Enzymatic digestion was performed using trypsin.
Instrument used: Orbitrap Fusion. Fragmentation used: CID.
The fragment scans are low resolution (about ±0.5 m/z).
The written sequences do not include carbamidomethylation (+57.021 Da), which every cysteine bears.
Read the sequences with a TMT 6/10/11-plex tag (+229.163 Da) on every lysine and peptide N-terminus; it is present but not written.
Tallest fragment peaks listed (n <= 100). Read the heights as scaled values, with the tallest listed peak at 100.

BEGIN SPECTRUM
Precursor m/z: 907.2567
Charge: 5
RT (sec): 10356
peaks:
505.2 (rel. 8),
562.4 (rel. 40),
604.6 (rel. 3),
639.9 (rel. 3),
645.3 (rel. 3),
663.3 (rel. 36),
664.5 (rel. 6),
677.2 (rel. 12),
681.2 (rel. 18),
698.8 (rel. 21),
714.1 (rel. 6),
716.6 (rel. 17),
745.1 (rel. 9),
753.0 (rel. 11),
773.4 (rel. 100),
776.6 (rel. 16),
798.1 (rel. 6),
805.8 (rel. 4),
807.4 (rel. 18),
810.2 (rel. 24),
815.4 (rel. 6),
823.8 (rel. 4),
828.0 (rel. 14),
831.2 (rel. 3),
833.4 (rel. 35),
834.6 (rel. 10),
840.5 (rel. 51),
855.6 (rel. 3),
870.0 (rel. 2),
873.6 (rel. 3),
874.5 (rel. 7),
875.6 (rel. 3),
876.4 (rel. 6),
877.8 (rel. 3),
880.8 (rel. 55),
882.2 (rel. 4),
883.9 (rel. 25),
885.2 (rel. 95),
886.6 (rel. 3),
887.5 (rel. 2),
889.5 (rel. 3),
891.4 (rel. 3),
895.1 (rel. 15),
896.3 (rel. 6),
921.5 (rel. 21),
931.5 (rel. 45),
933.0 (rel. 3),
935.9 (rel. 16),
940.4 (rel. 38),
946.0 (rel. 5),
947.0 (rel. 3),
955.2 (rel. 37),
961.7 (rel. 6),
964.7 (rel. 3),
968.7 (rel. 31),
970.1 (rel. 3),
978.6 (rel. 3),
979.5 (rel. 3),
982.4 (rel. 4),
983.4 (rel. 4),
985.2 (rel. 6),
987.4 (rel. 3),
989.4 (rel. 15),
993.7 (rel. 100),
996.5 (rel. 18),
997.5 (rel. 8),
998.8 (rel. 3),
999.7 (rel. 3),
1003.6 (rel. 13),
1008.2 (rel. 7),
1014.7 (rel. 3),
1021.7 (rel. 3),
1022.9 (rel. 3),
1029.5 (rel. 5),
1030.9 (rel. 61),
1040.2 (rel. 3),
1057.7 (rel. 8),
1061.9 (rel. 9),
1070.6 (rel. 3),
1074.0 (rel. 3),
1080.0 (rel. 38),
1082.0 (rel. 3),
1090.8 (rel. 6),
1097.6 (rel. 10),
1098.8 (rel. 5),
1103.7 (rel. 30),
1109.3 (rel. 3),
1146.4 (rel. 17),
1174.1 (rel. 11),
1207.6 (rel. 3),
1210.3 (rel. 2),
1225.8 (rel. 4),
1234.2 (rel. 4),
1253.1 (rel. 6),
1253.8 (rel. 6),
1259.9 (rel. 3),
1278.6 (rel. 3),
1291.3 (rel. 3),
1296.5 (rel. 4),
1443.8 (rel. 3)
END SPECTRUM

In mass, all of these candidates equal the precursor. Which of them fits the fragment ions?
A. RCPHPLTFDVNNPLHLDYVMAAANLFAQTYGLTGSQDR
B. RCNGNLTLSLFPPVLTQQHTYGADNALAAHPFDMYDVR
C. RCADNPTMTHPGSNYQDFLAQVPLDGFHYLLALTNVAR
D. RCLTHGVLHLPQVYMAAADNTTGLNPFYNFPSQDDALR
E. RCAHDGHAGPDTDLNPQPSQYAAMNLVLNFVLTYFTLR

Answer: A
Matching the b and y ions to the spectrum gives 33 for A, 10 for B, 9 for C, 2 for D and 10 for E.

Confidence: 99%
Annotated peaks: y4 = 505.2, y5 = 562.4, y6-H2O = 645.3, y6 = 663.3, y6 iso1 = 664.5, y7 = 776.6, y8-H2O = 815.4, y8 = 833.4, y8 iso1 = 834.6, b19+++ = 840.5, b20+++ = 883.9, b22+++ = 931.5, b23+++ = 955.2, y9 = 996.5, y9 iso1 = 997.5, b25+++ = 1030.9, y20++ = 1057.7, b26+++ = 1080.0, y10 = 1097.6, y10 iso1 = 1098.8, b27+++ = 1103.7, y11-H2O = 1207.6, y12 = 1296.5, y13 = 1443.8